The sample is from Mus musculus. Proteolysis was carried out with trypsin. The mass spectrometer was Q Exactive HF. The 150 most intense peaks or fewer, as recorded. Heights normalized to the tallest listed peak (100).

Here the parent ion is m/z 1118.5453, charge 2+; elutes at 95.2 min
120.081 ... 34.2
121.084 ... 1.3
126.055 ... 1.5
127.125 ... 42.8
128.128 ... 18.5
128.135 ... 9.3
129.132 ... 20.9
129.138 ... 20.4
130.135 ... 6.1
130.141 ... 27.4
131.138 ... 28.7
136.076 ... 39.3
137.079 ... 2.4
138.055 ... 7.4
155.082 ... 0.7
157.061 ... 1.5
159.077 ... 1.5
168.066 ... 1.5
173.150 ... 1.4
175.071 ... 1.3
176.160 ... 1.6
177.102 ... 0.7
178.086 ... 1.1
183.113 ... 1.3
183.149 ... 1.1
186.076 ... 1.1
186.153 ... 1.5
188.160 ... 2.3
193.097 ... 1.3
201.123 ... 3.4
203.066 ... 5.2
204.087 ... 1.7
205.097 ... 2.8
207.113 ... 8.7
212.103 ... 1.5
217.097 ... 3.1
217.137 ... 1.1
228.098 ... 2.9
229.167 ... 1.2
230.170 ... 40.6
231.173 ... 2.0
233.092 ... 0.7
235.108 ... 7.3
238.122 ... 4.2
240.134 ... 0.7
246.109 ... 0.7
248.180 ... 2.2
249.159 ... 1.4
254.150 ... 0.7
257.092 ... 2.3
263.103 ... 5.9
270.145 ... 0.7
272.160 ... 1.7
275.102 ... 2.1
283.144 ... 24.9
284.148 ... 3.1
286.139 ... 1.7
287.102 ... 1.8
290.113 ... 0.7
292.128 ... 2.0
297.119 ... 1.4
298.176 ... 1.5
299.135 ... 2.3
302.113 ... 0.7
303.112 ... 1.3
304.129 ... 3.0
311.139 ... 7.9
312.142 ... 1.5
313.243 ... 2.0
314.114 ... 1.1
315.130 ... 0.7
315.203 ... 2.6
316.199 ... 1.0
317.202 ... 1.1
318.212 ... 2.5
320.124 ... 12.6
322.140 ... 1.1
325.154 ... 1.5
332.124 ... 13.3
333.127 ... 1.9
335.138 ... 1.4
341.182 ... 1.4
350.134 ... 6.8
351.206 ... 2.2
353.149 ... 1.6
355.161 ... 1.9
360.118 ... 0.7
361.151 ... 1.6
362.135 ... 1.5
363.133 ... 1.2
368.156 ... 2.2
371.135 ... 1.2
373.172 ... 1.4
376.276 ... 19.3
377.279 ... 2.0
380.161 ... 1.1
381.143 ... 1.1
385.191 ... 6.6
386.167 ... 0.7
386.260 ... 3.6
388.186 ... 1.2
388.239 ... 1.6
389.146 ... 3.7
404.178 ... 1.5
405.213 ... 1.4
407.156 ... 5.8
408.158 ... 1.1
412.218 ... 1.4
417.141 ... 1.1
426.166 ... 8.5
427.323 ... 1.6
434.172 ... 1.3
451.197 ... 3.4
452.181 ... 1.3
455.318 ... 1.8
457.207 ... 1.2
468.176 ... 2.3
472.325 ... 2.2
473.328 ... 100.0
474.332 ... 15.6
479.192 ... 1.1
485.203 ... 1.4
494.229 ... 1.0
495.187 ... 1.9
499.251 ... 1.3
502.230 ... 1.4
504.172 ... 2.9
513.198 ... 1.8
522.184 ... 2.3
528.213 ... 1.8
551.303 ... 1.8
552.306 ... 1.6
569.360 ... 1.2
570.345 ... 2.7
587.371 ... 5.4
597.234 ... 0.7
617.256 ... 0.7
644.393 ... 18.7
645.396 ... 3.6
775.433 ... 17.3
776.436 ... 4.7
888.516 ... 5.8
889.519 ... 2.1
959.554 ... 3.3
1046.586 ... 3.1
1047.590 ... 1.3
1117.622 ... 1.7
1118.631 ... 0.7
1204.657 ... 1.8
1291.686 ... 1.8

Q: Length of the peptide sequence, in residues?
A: 19 amino acid residues.

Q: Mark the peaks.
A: y1 (376.28), y2 (473.33), y3 (587.37), y4 (644.39), y5 (775.43), y6 (888.52), y7 (959.55), y8 (1046.59), y10 (1204.66), y11 (1291.69), b2 (311.14), b3 (426.17), b4 (513.20), y2-H2O (455.32), y3-H2O (569.36), y3-NH3 (570.35), b4-H2O (495.19), a2 (283.14), a4 (485.20), int(SS-H2O) (157.06), int(SA) (159.08), int(SS) (175.07), int(FG-CO) (177.10), int(LS-H2O) (183.11), int(LS) (201.12), int(DS) (203.07), int(FG) (205.10), int(SF-CO) (207.11), int(NP) (212.10), int(SF-H2O) (217.10), int(SSA-H2O) (228.10), int(SF) (235.11), int(SSA) (246.11), int(SAI-H2O) (254.15), int(FD) (263.10), int(SAI) (272.16), int(GDL) (286.14), int(SFG) (292.13), int(MGN) (303.11), int(FGD) (320.12), int(FDS-H2O) (332.12), int(FDS) (350.13), int(GDLS) (373.17), int(DSFG) (407.16), F immonium (120.08), Y immonium (136.08), whole tag (230.17), reporter ion (127.13), reporter ion (128.13), reporter ion (128.14), reporter ion (129.13), reporter ion (129.14), reporter ion (130.14), reporter ion (130.14), reporter ion (131.14), F immonium iso1 (121.08), Y immonium iso1 (137.08), whole tag iso1 (231.17), a2 iso1 (284.15), b2 iso1 (312.14), int(FDS-H2O) iso1 (333.13), y1 iso1 (377.28), int(DSFG) iso1 (408.16), y2 iso1 (474.33), y4 iso1 (645.40), y5 iso1 (776.44), y6 iso1 (889.52), y8 iso1 (1047.59)

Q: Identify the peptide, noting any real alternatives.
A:
  YFDSFGDLSSASAIMGNPK[TMT6plex] - 0.99

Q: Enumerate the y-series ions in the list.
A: y1, y2, y3, y4, y5, y6, y7, y8, y10 and y11.

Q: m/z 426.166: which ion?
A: m/z 426.166 is identified as b3, representing the first 3 residues (YFD), charge 1+.